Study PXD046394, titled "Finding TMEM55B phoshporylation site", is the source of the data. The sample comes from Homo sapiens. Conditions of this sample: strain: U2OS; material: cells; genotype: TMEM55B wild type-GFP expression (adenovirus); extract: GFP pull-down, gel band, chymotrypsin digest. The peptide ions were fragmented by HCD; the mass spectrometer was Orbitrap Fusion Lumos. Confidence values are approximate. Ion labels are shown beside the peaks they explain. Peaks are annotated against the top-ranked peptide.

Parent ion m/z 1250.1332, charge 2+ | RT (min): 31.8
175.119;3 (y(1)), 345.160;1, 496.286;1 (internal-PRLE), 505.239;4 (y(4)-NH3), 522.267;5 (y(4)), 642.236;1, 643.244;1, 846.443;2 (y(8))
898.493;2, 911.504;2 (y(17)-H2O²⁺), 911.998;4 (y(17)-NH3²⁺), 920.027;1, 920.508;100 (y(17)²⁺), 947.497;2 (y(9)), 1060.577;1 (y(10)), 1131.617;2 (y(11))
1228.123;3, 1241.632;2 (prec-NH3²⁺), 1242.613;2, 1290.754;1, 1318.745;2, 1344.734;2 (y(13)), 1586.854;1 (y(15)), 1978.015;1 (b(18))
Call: TQWEDPRLENVAITGPAVPYSR (90%)
Modifications: none | Elemental formula: C111H171N31O35 | Monoisotopic mass: 2498.2554 Da | Precursor error: -1.4 ppm | Explained intensity: 91% | Bond coverage: 9 of 21 | Protein's organism: Homo sapiens | Residues whose order the peaks leave open: T1-D5, P6-R7, L8-E9, N10-V11, G15-V18, P19-S21